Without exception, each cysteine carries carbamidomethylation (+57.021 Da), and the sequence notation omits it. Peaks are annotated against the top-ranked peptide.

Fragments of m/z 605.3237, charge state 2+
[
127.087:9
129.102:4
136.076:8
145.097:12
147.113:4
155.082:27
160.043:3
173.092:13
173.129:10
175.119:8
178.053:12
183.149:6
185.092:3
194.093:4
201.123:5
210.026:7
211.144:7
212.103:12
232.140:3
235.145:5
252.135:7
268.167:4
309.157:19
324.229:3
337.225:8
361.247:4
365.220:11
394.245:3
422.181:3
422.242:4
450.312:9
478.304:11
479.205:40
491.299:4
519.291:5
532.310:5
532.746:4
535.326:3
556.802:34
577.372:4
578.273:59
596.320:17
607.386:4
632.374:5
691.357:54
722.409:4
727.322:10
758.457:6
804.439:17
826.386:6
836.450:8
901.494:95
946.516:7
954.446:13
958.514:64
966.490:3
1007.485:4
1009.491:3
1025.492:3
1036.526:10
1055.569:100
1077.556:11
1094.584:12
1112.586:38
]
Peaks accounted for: y1+ +R (175.12), y3+ +CS (422.18), y4+ +G (479.21), y5+ +V (578.27), y6+ +L (691.36), y7+ +L (804.44), y8+ +P (901.49), y9+ +G (958.51), y10+ +P (1055.57), y11+ +G (1112.59), y11++ (556.80), b2+ +PG (155.08), b3+ +P (252.14), b4+ +G (309.16), b6+ +PL (519.29), b7+ +L (632.37), y11-H2O+ (1094.58), a2+ (127.09), a6+ (491.30), prec-H2O++ (596.32), internal PL-CO (183.15), internal PL (211.14), internal GPG (212.10), internal GPL (268.17), internal PLL (324.23), internal PGPL (365.22), internal PGPLL (478.30), internal PGPLLV (577.37)
Assignment: PGPGPLLVGCSR [99%]
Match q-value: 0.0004
Protein: FMR1 autosomal homolog 2 (Fxr2, A0A991EKZ2)
Location: 16-27
Species: Mus musculus
Neutral mass: 1208.633 Da

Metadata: The sample is from Mus musculus. The sample: strain: EGFP-SSC cell line; material: spermatogonial stem cell lysate; time: 48 h differentiation co-culture; extract: biotin-streptavidin peptide pull-down, on-bead digest. Proteins were digested with trypsin. Measured on Orbitrap Fusion Lumos. The software merged each recognised isotope cluster into one peak at charge 1.